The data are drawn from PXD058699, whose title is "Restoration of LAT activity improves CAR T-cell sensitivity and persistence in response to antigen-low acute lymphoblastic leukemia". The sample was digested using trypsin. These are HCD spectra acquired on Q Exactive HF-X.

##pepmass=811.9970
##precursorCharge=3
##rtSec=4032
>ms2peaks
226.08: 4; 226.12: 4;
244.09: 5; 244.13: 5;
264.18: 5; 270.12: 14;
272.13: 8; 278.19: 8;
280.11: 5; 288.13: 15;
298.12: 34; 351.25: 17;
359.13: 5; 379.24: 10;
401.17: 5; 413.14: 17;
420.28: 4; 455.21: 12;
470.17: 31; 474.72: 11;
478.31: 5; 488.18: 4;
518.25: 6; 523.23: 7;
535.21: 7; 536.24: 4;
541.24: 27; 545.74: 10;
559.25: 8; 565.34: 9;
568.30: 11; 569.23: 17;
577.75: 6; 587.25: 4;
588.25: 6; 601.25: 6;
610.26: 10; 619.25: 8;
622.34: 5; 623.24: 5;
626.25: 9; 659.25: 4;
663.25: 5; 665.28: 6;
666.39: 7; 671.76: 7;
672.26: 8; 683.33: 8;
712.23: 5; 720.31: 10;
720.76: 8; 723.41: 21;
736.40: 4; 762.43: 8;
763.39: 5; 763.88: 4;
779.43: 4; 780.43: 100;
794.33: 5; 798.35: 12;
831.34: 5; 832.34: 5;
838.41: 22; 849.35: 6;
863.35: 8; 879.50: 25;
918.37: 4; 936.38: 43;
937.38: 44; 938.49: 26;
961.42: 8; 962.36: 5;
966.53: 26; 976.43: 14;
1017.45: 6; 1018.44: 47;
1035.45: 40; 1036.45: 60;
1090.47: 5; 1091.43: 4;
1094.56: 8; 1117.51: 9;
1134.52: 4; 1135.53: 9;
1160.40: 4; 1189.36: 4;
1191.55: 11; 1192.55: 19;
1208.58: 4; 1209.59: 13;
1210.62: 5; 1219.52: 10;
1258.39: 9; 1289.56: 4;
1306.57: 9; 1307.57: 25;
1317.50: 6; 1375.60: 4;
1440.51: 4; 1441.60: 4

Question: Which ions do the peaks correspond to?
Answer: y9 (1018.44), b8-H3PO4 (976.43), y4 (455.21), y7 (798.35), y5 (568.30), b9-H3PO4 2+ (545.74), b10-H3PO4 (1219.52), b10-H3PO4 2+ (610.26), y10 (1117.51), y6 (683.33), y8 (961.42), y10 2+ (559.25), b7-H3PO4 (863.35), b10 (1317.50), b5 (665.28), b9-H3PO4 (1090.47), b6 (794.33), a2 (264.18), b10 2+ (659.25), b4 (536.24), b12-H3PO4 (1375.60)

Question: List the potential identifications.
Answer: R[+6.0201]EDEEES[+79.9663]LNEVGYDDIGGC[+57.0215]R[+6.0201] - 0.90

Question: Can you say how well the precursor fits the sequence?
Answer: The calculated value is m/z 812.0016, and the resulting error is -5.7 ppm.

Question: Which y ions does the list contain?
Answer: y4, y5, y6, y7, y8, y9 and y10.

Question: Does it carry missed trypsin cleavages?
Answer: None.

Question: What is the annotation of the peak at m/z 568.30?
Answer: m/z 568.30 represents y5, namely the last 5 residues (IGGCR), charge 1+.